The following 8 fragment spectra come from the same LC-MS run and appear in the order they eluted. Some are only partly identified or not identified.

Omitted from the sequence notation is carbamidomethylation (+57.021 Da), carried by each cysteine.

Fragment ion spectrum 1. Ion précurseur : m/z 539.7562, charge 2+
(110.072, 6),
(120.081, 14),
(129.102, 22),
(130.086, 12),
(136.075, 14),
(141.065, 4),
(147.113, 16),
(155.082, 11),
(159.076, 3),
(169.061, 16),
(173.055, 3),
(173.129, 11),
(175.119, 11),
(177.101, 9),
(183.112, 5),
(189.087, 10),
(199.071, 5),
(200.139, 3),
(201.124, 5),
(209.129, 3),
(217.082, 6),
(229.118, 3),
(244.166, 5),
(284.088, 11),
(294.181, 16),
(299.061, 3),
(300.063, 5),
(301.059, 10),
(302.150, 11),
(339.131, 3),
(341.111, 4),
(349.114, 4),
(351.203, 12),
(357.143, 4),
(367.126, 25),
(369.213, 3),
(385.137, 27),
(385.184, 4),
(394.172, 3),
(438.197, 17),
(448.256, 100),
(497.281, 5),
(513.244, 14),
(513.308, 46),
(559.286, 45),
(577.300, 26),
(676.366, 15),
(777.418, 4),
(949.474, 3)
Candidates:
- EGDTVEPGFK (almost certain)
Modifications: none
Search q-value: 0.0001
Ions assigned:
120.081 imm. F
129.102 y1-H2O
130.086 y1-NH3
147.113 y1
155.082 int PG
159.076 a2
169.061 b2-H2O
173.055 int GD
173.129 int TV-CO
183.112 int TV-H2O
189.087 int DT-CO
199.071 int DT-H2O
201.124 int TV
217.082 int DT
229.118 int VE
284.088 b3-H2O
294.181 y2
302.150 int PGF
351.203 y3
385.137 b4-H2O
448.256 y4
559.286 y5-H2O
577.300 y5
676.366 y6
777.418 y7
949.474 y9

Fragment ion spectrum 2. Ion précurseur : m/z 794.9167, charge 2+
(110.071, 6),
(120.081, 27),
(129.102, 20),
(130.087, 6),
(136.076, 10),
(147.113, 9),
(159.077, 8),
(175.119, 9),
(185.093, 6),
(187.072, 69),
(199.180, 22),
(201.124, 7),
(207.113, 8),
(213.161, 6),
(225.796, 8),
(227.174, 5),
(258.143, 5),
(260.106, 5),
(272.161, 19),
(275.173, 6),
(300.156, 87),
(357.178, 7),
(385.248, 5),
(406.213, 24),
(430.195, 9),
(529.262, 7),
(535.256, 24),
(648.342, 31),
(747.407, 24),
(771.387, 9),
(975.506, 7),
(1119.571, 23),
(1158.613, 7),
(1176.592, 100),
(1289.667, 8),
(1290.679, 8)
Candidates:
- GELIGGSDIVLEMQK (almost certain)
Modifications: none
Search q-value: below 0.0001
Ions assigned:
129.102 y1-H2O
130.087 y1-NH3
147.113 y1
159.077 a2
187.072 b2
199.180 int LI-CO
213.161 int IV
227.174 int LI
258.143 y2-NH3
260.106 int MQ
272.161 a3
275.173 y2
300.156 b3
406.213 y3
535.256 y4
648.342 y5
747.407 y6
1119.571 y10
1176.592 y11
1289.667 y12
1290.679 y12 iso1

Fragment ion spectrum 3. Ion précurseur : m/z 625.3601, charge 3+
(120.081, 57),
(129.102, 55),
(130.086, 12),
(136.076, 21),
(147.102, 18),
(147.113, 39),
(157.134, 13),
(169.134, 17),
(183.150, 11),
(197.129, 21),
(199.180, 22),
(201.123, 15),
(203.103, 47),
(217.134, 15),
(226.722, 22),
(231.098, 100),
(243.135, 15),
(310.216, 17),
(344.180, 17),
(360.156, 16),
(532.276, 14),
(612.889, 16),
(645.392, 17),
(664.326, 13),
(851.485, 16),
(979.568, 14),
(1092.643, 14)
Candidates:
- TELIEPVIKPM(+15.99)LSFLK (highly likely)
Modifications: oxidation on M11
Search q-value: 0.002
Ions assigned:
120.081 imm. F
129.102 y1-H2O
130.086 y1-NH3
147.113 y1
169.134 int PV-CO
197.129 int PV
201.123 int LS
203.103 a2
231.098 b2
243.135 int EL
344.180 b3
851.485 y7
979.568 y8
1092.643 y9

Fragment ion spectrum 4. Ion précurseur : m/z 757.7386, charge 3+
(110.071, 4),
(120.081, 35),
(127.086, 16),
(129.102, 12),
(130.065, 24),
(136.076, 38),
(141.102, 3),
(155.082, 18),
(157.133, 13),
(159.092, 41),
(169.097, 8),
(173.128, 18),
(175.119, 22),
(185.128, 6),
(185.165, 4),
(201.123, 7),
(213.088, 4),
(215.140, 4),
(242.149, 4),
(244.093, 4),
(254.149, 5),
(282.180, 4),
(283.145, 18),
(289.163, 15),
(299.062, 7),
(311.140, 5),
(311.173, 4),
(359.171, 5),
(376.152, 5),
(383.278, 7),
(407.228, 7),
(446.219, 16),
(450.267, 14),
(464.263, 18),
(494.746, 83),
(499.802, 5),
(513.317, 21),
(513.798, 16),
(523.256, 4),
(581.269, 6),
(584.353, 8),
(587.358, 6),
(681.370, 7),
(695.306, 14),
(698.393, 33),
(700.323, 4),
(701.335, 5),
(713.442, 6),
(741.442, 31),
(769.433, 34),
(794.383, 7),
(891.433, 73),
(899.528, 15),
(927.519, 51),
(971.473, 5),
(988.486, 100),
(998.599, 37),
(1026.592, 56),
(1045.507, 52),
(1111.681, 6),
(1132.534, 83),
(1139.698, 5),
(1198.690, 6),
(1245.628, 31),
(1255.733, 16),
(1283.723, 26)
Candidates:
- ILRPGGFWVLSGPPVNYENR (almost certain)
Modifications: none
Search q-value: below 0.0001
Ions assigned:
120.081 imm. F
127.086 int PG-CO
136.076 imm. Y
155.082 int PG
159.092 imm. W
173.128 int LS-CO
175.119 y1
201.123 int LS
244.093 int EN
289.163 y2
311.173 int PVN
359.171 int PGGF
383.278 b3
446.219 y7++
464.263 b8++
494.746 y8++
513.798 b9++
523.256 y9++
581.269 y4
695.306 y5
713.442 a7
741.442 b7
794.383 y6
891.433 y7
899.528 a8
927.519 b8
988.486 y8
998.599 a9
1026.592 b9
1045.507 y9
1132.534 y10
1245.628 y11
1255.733 a12
1283.723 b12
Probable second peptide in the scan: AIGFIDM(+15.99)M(+15.99)IDYSIANAPLQR (3+, m/z 757.71): b2 185.128, b3 242.149, y4 513.317, y5 584.353, y6 698.393, y7 769.433

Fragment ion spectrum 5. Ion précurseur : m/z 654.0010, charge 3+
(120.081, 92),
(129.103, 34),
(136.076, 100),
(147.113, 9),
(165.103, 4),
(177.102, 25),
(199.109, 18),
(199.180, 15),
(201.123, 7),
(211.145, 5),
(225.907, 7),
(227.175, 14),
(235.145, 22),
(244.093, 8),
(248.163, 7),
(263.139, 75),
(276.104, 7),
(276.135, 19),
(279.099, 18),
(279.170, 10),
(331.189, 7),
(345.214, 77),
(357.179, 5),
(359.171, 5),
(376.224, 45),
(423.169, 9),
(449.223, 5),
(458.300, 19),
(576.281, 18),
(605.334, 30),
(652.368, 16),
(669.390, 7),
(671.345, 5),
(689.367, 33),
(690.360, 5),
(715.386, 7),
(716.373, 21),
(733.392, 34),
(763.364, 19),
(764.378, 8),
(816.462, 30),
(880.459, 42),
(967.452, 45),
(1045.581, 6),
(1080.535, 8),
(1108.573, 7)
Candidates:
- GFKDQIYDIFQM(+15.99)LPTK (almost certain)
Modifications: oxidation on M12
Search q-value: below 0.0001
Ions assigned:
120.081 imm. F
129.103 y1-H2O
136.076 imm. Y
147.113 y1
177.102 a2
199.109 int PT
211.145 int LP
244.093 int DQ
248.163 y2
276.135 int FQ
279.099 int YD
345.214 y3
357.179 int DQI
423.169 int FQM(+15.99)
458.300 y4
576.281 b5
605.334 y5
669.390 y6-CH4SO
671.345 b6-H2O
689.367 b6
715.386 y6-H2O
716.373 y6-NH3
733.392 y6
816.462 y7-CH4SO
880.459 y7
967.452 b8
1080.535 b9
1108.573 y9

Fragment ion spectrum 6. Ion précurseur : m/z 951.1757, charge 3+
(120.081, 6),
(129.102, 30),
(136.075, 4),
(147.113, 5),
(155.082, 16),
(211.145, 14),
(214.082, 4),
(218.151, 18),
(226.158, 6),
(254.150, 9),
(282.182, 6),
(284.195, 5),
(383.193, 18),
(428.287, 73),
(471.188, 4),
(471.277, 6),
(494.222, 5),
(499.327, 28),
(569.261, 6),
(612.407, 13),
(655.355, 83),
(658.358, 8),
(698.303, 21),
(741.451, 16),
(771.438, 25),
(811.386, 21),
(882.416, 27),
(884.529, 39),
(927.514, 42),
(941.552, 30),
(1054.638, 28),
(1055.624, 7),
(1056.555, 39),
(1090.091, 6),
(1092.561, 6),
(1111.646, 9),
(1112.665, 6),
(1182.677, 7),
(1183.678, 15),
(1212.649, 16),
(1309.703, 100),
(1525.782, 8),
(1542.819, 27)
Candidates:
- KWETLLLGLGASGSEPGVEGEEIAPLAK (almost certain)
Modifications: none
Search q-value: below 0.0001
Ions assigned:
129.102 y1-H2O
147.113 y1
155.082 int PG
211.145 int PL
218.151 y2
254.150 int PGV
282.182 int IAP
284.195 int LLG
383.193 int EPGV
428.287 y4
471.277 b8++
499.327 y5
569.261 int PGVEGE
612.407 y6
655.355 y13++
658.358 b5
741.451 y7
771.438 b6
884.529 b7
927.514 y9
941.552 b8
1054.638 b9
1056.555 y10
1111.646 b10
1182.677 b11
1212.649 y12
1309.703 y13
1525.782 y15
1542.819 b15

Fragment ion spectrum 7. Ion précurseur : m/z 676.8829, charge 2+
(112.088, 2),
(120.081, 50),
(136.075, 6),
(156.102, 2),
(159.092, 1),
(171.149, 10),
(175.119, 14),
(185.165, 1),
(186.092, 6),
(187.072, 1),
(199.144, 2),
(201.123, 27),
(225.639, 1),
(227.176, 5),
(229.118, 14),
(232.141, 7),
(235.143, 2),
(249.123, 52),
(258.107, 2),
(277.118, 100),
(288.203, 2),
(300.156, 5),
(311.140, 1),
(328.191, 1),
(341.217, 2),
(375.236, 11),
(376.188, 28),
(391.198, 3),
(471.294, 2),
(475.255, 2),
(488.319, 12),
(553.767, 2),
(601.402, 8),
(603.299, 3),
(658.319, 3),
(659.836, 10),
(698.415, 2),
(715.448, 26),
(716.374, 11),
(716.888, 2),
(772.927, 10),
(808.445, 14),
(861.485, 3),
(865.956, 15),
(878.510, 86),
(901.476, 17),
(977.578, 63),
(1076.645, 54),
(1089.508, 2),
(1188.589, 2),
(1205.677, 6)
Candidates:
- FEVVYNLLSIR (almost certain)
Modifications: none
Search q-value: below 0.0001
Ions assigned:
112.088 imm. R-NH3
120.081 imm. F
136.075 imm. Y
171.149 int VV-CO
175.119 y1
199.144 int VV
201.123 int LS
227.176 int LL
229.118 int EV
249.123 a2
277.118 b2
288.203 y2
341.217 int NLL
375.236 y3
376.188 b3
391.198 int YNL
471.294 y4-NH3
475.255 b4
488.319 y4
601.402 y5
698.415 y6-NH3
715.448 y6
861.485 y7-NH3
878.510 y7
977.578 y8
1076.645 y9

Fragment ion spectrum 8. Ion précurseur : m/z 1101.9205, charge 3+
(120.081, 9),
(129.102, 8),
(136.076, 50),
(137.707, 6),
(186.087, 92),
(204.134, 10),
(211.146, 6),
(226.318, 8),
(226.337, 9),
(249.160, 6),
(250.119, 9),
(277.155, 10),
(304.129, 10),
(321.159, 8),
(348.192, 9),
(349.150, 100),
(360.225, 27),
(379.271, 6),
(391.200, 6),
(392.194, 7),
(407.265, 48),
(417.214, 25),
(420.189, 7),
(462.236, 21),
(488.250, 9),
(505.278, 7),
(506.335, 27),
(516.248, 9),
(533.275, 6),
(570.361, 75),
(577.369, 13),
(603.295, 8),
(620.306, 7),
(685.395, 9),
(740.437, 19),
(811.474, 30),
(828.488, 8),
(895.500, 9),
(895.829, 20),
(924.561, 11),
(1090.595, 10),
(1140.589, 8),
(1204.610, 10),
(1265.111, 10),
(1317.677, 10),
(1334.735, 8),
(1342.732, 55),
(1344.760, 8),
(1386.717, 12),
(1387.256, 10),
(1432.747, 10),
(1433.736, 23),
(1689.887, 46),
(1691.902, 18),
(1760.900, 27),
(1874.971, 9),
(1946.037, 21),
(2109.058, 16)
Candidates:
- ANYLASPPLVVAYALAGTVDIDFEKDPIGVGK (more likely than not)
- ANYLASPPLVVAYALAGTVDIDFDKEPIGVGK (less likely)
Ions assigned (best match):
120.081 imm. F
129.102 y1-H2O
136.076 imm. Y
186.087 b2
204.134 y2
211.146 int PL
249.160 int YL-CO
277.155 int YL
321.159 a3
348.192 int YLA
349.150 b3
360.225 y4
391.200 int NYL
407.265 int PPLV
462.236 b4
505.278 a5
506.335 int PPLVV
516.248 b5-NH3
533.275 b5
570.361 y6
577.369 int PPLVVA
620.306 b6
685.395 y7
1204.610 y11
1342.732 y26++
1432.747 y13
1689.887 y16
1760.900 y17

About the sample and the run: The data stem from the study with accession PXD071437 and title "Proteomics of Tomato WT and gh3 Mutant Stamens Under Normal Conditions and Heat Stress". The origin of the sample is Solanum lycopersicum. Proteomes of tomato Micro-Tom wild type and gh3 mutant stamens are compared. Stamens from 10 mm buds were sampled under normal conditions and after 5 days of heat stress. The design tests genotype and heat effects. Stamens ground, lysed in SDT buffer, FASP tryptic digestion, nano-UPLC coupled to Q Exactive Plus orbitrap mass spectrometer. The digestion used trypsin.